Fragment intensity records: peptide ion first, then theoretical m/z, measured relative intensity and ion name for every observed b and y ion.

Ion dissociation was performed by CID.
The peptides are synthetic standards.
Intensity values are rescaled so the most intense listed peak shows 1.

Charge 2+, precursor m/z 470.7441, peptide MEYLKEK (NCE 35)
147.113|0.022 [y1]
259.171|0.004 [y4++]
261.090|0.347 [b2]
276.155|0.044 [y2]
340.703|0.060 [y5++]
404.250|0.073 [y3]
405.224|0.066 [y6++]
424.154|0.134 [b3]
517.334|0.157 [y4]
537.238|0.033 [b4]
665.333|0.018 [b5]
680.398|1.000 [y5]
794.375|0.093 [b6]
809.440|0.281 [y6]

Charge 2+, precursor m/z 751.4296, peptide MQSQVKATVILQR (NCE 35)
260.106|0.123 [b2]
303.178|0.049 [y2]
347.138|0.057 [b3]
365.235|0.017 [y6++]
387.202|0.030 [b7++]
416.262|0.211 [y3]
464.801|0.084 [y8++]
475.197|0.120 [b4]
487.260|0.033 [b9++]
514.335|0.109 [y9++]
529.346|0.235 [y4]
574.265|0.195 [b5]
578.364|0.083 [y10++]
600.344|0.097 [b11++]
621.880|0.675 [y11++]
628.414|0.435 [y5]
664.374|0.029 [b12++]
685.909|0.207 [y12++]
702.360|0.143 [b6]
729.462|0.782 [y6]
773.397|0.188 [b7]
800.499|0.929 [y7]
874.445|0.064 [b8]
928.594|1.000 [y8]
973.514|0.089 [b9]
1027.662|0.379 [y9]
1086.598|0.101 [b10]
1155.721|0.088 [y10]
1199.682|0.070 [b11]
1242.753|0.369 [y11]
1327.740|0.079 [b12]
1370.811|0.008 [y12]

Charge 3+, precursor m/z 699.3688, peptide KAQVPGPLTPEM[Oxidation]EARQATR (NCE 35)
200.139|0.010 [b2]
214.137|0.001 [b4++]
238.135|0.001 [y4++]
276.167|0.004 [y2]
291.174|0.001 [b6++]
316.185|0.002 [y5++]
328.198|0.007 [b3]
347.204|0.001 [y3]
351.704|0.015 [y6++]
396.242|0.001 [b8++]
416.225|0.001 [y7++]
427.266|0.088 [b4]
446.766|0.003 [b9++]
475.262|0.004 [y4]
489.743|0.018 [y8++]
495.293|0.003 [b10++]
524.319|0.008 [b5]
554.264|0.003 [y9++]
581.341|0.006 [b6]
602.791|0.012 [y10++]
631.363|0.005 [y5]
633.332|0.006 [b12++]
653.314|0.008 [y11++]
678.393|0.413 [b7]
702.401|0.002 [y6]
709.856|0.003 [y12++]
733.371|0.003 [b14++]
758.383|0.012 [y13++]
786.894|0.041 [y14++]
791.477|0.005 [b8]
811.422|0.007 [b15++]
831.443|0.004 [y7]
835.420|1.000 [y15++]
875.451|0.007 [b16++]
884.954|0.092 [y16++]
892.525|0.011 [b9]
948.983|0.056 [y17++]
961.494|0.016 [b18++]
978.479|0.004 [y8]
984.502|0.134 [y18++]
989.578|0.006 [b10]
1107.521|0.001 [y9]
1118.620|0.005 [b11]
1204.574|0.001 [y10]
1265.656|0.001 [b12]
1305.622|0.001 [y11]
1394.698|0.001 [b13]
1418.706|0.001 [y12]
1465.736|0.001 [b14]
1515.758|0.001 [y13]

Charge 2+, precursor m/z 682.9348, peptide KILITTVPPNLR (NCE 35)
242.186|0.020 [b2]
288.203|0.011 [y2]
348.214|0.001 [y6++]
355.270|0.039 [b3]
385.263|0.006 [b7++]
402.246|0.002 [y3]
449.261|0.007 [y8++]
468.354|0.119 [b4]
482.315|0.004 [b9++]
499.299|0.028 [y4]
539.337|0.010 [b10++]
562.345|0.006 [y10++]
569.402|0.068 [b5]
595.879|0.020 [b11++]
596.352|1.000 [y5]
618.887|0.044 [y11++]
670.450|0.068 [b6]
695.420|0.175 [y6]
769.518|0.523 [b7]
796.468|0.244 [y7]
866.571|0.016 [b8]
897.515|0.502 [y8]
963.624|0.002 [b9]
1010.599|0.161 [y9]
1077.667|0.006 [b10]
1123.683|0.177 [y10]
1190.751|0.010 [b11]
1236.767|0.049 [y11]

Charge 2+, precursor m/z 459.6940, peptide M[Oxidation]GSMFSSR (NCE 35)
175.119|0.299 [y1]
205.064|0.696 [b2]
248.629|0.063 [y4++]
262.151|0.272 [y2]
292.096|0.307 [b3]
314.150|0.290 [y5++]
349.183|0.769 [y3]
386.176|0.143 [y7++]
423.137|0.357 [b4]
496.251|1.000 [y4]
570.205|0.242 [b5]
627.292|0.856 [y5]
657.237|0.119 [b6]
714.324|0.377 [y6]
744.269|0.103 [b7]
771.345|0.322 [y7]

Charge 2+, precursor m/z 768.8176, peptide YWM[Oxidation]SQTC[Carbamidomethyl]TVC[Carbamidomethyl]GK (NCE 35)
350.150|0.274 [b2]
364.165|0.476 [y3]
413.183|0.008 [y7++]
463.233|0.146 [y4]
477.213|0.006 [y8++]
497.185|0.280 [b3]
564.281|0.192 [y5]
584.217|0.085 [b4]
594.246|0.227 [y10++]
687.286|0.206 [y11++]
712.276|0.275 [b5]
724.312|0.351 [y6]
813.324|0.129 [b6]
825.359|0.846 [y7]
953.418|0.193 [y8]
973.354|0.059 [b7]
1040.450|1.000 [y9]
1074.402|0.058 [b8]
1173.470|0.194 [b9]
1187.485|0.615 [y10]
1333.501|0.113 [b10]
1373.565|0.010 [y11]
1390.522|0.023 [b11]

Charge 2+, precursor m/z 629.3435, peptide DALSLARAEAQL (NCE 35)
187.071|0.011 [b2]
260.160|0.074 [y2]
300.155|0.047 [b3]
331.198|0.199 [y3]
344.193|0.012 [y6++]
364.208|0.001 [b7++]
379.711|0.004 [y7++]
387.187|0.052 [b4]
436.253|0.008 [y8++]
460.240|0.053 [y4]
464.248|0.056 [b9++]
479.769|0.029 [y9++]
499.767|0.218 [b10++]
500.271|0.154 [b5]
531.277|0.092 [y5]
536.311|0.065 [y10++]
563.796|1.000 [b11++]
571.309|0.087 [b6]
687.378|0.115 [y6]
727.410|0.141 [b7]
758.416|0.234 [y7]
798.447|0.137 [b8]
871.500|0.072 [y8]
927.489|0.728 [b9]
958.532|0.129 [y9]
998.527|0.358 [b10]
1071.616|0.009 [y10]
1126.585|0.061 [b11]
1142.653|0.002 [y11]

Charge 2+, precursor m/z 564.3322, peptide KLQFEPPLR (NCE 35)
175.119|0.034 [y1]
242.186|0.123 [b2]
259.160|0.017 [b4++]
288.203|0.013 [y2]
306.179|0.001 [y5++]
370.245|0.053 [b3]
372.208|0.009 [b6++]
385.256|0.048 [y3]
420.734|0.003 [b7++]
443.743|0.015 [y7++]
477.276|0.004 [b8++]
482.309|1.000 [y4]
500.285|0.064 [y8++]
517.313|0.055 [b4]
611.351|0.200 [y5]
646.356|0.303 [b5]
743.409|0.020 [b6]
758.420|0.514 [y6]
840.461|0.005 [b7]
886.478|0.529 [y7]
953.545|0.075 [b8]
999.562|0.376 [y8]

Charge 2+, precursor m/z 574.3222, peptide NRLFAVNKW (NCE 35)
205.097|0.059 [y1]
266.156|0.001 [b4++]
271.151|0.067 [b2]
301.674|0.003 [b5++]
309.174|0.001 [y5++]
333.192|0.106 [y2]
351.208|0.007 [b6++]
384.235|0.056 [b3]
408.230|0.003 [b7++]
439.250|0.001 [y7++]
447.235|0.125 [y3]
472.277|0.052 [b8++]
517.301|0.011 [y8++]
531.304|0.248 [b4]
546.303|0.045 [y4]
602.341|0.356 [b5]
617.341|0.065 [y5]
701.409|1.000 [b6]
764.409|0.023 [y6]
815.452|0.647 [b7]
877.493|0.026 [y7]
943.547|0.368 [b8]
1033.594|0.001 [y8]

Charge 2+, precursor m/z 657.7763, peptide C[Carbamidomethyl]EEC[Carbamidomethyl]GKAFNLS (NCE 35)
219.134|0.066 [y2]
290.081|0.136 [b2]
333.177|0.095 [y3]
340.192|0.013 [y6++]
418.157|0.032 [b7++]
419.123|0.262 [b3]
480.245|0.054 [y4]
491.691|0.032 [b8++]
513.240|0.037 [y9++]
548.713|0.436 [b9++]
551.282|0.111 [y5]
577.761|0.034 [y10++]
579.154|0.234 [b4]
605.255|1.000 [b10++]
636.175|0.099 [b5]
679.377|0.043 [y6]
736.399|0.196 [y7]
764.270|0.163 [b6]
835.307|0.137 [b7]
896.429|0.188 [y8]
982.376|0.335 [b8]
1025.472|0.241 [y9]
1096.419|0.260 [b9]
1154.515|0.006 [y10]
1209.503|0.003 [b10]